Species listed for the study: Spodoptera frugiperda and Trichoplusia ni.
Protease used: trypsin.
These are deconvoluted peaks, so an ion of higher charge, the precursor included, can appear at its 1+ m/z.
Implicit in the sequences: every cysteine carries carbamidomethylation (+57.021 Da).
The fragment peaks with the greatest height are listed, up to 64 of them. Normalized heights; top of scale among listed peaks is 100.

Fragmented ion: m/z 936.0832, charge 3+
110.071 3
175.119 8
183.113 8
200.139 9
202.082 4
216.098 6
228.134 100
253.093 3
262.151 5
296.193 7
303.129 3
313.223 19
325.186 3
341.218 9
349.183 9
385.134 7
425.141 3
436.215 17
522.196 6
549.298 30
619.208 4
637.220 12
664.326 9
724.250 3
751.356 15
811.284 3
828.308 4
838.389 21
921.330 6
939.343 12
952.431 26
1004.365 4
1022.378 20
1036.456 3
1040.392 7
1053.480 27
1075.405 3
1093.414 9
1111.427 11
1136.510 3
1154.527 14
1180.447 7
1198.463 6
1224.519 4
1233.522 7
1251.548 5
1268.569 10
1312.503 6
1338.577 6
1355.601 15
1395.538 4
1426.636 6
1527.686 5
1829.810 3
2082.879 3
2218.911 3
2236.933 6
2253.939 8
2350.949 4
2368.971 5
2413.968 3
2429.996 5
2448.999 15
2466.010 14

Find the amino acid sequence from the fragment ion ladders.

The 3+ precursor at m/z 936.0832 corresponds to a neutral mass of 2805.228 Da.

y ions in order from the C-terminus, measured from water plus a proton (19.018):
y1 175.119: +156.101 = R
y2 262.151: +87.032 = S
y3 349.183: +87.032 = S
y4 436.215: +87.032 = S
y5 549.298: +113.083 = L/I
y6 664.326: +115.028 = D
y7 751.356: +87.030 = S
y8 838.389: +87.033 = S
y9 952.431: +114.042 = N
y10 1053.480: +101.049 = T
y11 1154.527: +101.047 = T
y12 1268.569: +114.042 = N
y13 1355.601: +87.032 = S
y14 1426.636: +71.035 = A
y15 1527.686: +101.050 = T
y ion 1829.810: +302.124 = residues not identified by this step
y ion 2253.939: +424.129 = residues not identified by this step
y ion 2368.971: +115.032 = a gap consistent with D
y ion 2466.010: +97.039 = P
Last y -> MH+ (whole peptide): 340.23 = residues not identified by this step

Starting from a proton (1.007), the b series reads from the N-terminus:
b ion 228.134: +227.127 = a gap consistent with A + R, or L/I + N, or Q + V
b ion 341.218: +113.084 = L/I

Result: <227.127>LP<115.032><424.129><302.124>TASNTTNSSDLSSSR, incomplete where a mass is shown. I and L are not distinguished.

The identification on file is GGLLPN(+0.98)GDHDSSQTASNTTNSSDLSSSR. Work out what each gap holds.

Gap 227.127 -> GGL (227.127)
Gap 115.032 -> N(+0.98) (115.027)
Gap 424.129 -> GDHD (424.134)
Gap 302.124 -> SSQ (302.123)
Calculated mass 2805.229 Da; observed 2805.228 Da.

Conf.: 0.90
Annotation:
| m/z | ion |
|---|---|
| 110.071 | imm H |
| 175.119 | y(1) |
| 200.139 | a(3) |
| 202.082 | int. SN |
| 216.098 | int. SQ |
| 228.134 | b(3) |
| 253.093 | int. DH |
| 262.151 | y(2) |
| 303.129 | int. SSQ |
| 313.223 | a(4) |
| 341.218 | b(4) |
| 349.183 | y(3) |
| 385.134 | int. PN(+0.98)GD |
| 425.141 | int. N(+0.98)GDH |
| 436.215 | y(4) |
| 522.196 | int. PN(+0.98)GDH |
| 549.298 | y(5) |
| 637.220 | int. PN(+0.98)GDHD |
| 664.326 | y(6) |
| 751.356 | y(7) |
| 838.389 | y(8) |
| 952.431 | y(9) |
| 1036.456 | y(10)-NH3 |
| 1053.480 | y(10) |
| 1136.510 | y(11)-H2O |
| 1154.527 | y(11) |
| 1224.519 | y(24)-H2O^2 |
| 1233.522 | y(24)^2 |
| 1251.548 | y(12)-NH3 |
| 1268.569 | y(12) |
| 1338.577 | y(13)-NH3 |
| 1355.601 | y(13) |
| 1426.636 | y(14) |
| 1527.686 | y(15) |
| 1829.810 | y(18) |
| 2236.933 | y(22)-NH3 |
| 2253.939 | y(22) |
| 2350.949 | y(23)-H2O |
| 2368.971 | y(23) |
| 2448.999 | y(24)-NH3 |
| 2466.010 | y(24) |